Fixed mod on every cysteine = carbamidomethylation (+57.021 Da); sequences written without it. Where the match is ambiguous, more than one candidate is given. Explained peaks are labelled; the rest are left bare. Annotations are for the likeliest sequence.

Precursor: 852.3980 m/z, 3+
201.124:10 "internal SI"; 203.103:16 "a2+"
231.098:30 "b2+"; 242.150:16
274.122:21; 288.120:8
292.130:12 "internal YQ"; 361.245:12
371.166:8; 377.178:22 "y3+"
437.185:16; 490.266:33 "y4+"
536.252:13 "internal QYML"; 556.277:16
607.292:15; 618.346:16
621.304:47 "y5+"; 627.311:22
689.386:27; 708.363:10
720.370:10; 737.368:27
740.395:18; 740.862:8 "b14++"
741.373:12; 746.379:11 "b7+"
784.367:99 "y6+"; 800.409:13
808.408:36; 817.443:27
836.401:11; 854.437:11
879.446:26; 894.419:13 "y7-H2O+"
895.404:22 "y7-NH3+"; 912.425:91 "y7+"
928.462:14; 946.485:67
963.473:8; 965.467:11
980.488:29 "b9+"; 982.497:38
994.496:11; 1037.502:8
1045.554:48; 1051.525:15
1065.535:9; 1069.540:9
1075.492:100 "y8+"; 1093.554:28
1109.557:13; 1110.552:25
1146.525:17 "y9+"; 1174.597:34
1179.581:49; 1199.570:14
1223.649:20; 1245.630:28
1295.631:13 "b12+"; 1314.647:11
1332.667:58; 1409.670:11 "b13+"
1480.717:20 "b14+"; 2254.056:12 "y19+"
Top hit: TEAPPHIFSISDNAYQYMLSDR
Conf.: 0.98
Molecular formula: C113H167N29O37S | Mass error: -3.0 ppm | Matched intensity: 41% | Order not shown by the fragments: T1-E2, P4-I7, F8-S9, I10-D12, S20-R22

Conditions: The sample was obtained from Danio rerio. Experimental condition: material: regenerating mandible tissue. The digest was prepared with trypsin. Measurements were performed with Q Exactive HF as the instrument. Fragment m/z values are singly charged equivalents where a charge could be assigned, and as recorded otherwise.